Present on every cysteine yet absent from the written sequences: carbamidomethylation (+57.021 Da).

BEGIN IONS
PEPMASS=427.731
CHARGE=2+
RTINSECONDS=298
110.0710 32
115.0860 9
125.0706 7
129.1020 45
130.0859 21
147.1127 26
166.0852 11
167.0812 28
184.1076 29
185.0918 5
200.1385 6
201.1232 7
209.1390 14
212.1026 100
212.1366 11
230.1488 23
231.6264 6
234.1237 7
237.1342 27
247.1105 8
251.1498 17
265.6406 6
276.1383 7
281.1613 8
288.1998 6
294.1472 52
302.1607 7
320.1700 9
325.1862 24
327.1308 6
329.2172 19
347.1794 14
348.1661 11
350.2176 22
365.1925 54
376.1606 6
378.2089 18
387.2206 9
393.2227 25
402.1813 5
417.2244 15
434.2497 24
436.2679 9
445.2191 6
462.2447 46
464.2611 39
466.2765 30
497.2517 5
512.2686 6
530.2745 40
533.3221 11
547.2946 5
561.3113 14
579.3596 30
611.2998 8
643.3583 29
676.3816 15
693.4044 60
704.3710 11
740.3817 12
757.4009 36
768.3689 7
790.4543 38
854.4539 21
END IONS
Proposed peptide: NPLHVM[+15.9949]K (prob. 0.35) / NPLVHM[+15.9949]K (prob. 0.25) / PNLVHM[+15.9949]K (prob. 0.15)
The peaks leave doubt about the order of one residue pair.
Assignments (best match): 110.07 is immonium H, 129.10 is y1-H2O, 130.09 is y1-NH3, 147.11 is y1, 184.11 is a2, 212.10 is b2, 230.15 is y2-CH4SO, 231.63 is b4²⁺, 265.64 is y4²⁺, 276.14 is y2-H2O, 281.16 is b5²⁺, 294.15 is y2, 325.19 is b3, 329.22 is y3-CH4SO, 350.22 is int LHV, 434.25 is a4, 445.22 is b4-NH3, 462.24 is b4, 466.28 is y4-CH4SO, 497.25 is int LHVM[+15.9949], 530.27 is y4, 533.32 is a5, 561.31 is b5, 579.36 is y5-CH4SO, 643.36 is y5, 854.45 is p

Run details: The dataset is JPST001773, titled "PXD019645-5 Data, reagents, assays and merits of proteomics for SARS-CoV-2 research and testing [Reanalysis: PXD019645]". The protease used was trypsin. Data acquired on Orbitrap Fusion Lumos.